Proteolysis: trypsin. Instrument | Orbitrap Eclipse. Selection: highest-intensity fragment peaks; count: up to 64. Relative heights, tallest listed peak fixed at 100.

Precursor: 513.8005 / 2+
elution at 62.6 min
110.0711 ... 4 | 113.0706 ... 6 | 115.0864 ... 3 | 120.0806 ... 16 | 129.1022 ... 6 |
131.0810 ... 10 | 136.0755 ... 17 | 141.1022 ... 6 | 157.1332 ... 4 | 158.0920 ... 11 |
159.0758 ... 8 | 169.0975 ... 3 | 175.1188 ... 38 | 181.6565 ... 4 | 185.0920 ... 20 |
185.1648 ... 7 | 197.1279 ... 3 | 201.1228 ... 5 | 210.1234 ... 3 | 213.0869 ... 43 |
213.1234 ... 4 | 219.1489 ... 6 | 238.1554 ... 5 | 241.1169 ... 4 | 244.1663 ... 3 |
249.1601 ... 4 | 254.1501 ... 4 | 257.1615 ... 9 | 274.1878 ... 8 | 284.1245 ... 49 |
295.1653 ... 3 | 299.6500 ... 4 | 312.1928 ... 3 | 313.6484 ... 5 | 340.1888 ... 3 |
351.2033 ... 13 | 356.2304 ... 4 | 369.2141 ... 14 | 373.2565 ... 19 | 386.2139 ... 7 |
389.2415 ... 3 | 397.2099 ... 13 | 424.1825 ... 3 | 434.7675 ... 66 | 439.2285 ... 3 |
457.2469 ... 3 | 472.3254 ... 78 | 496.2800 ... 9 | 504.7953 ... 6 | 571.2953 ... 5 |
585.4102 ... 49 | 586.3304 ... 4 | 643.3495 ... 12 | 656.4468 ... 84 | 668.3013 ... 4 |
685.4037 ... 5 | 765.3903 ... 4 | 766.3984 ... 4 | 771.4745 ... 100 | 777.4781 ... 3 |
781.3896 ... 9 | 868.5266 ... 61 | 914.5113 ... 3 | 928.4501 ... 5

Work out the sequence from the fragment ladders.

The neutral mass is 1025.586 Da for the 2+ precursor at m/z 513.8005.

y series read C-terminus first; origin at water plus a proton (19.018):
y1 175.1188: +156.1010 = R
y2 274.1878: +99.0690 = V
y3 373.2565: +99.0687 = V
y4 472.3254: +99.0689 = V
y5 585.4102: +113.0848 = L/I
y6 656.4468: +71.0366 = A
y7 771.4745: +115.0277 = D
y8 868.5266: +97.0521 = P
Last y -> MH+ (whole peptide): 158.07 = a gap that could be A + S, or G + T

Sequence with mass gaps: [gap 158.07]PDALVVVR. L stands for leucine or isoleucine, which have the same mass.

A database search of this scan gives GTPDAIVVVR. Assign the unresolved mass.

GT weighs 158.069, for the gap of 158.07.
Total: 1025.587 Da calculated, 1025.586 Da from the precursor.

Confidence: very high, 99%
Interpreted peaks: 175.1188 (y1) | 274.1878 (y2) | 373.2565 (y3) | 472.3254 (y4) | 585.4102 (y5) | 656.4468 (y6) | 771.4745 (y7) | 868.5266 (y8) | 434.7675 (y8²⁺) | 159.0758 (b2) | 158.0920 (y1-NH3) | 257.1615 (y2-NH3) | 356.2304 (y3-NH3) | 424.1825 (b5-H2O) | 131.0810 (a2) | 504.7953 (precursor-H2O²⁺) | 185.0920 (internal-PD-CO) | 213.0869 (internal-PD) | 284.1245 (internal-PDA) | 397.2099 (internal-PDAI) | 496.2800 (internal-PDAIV)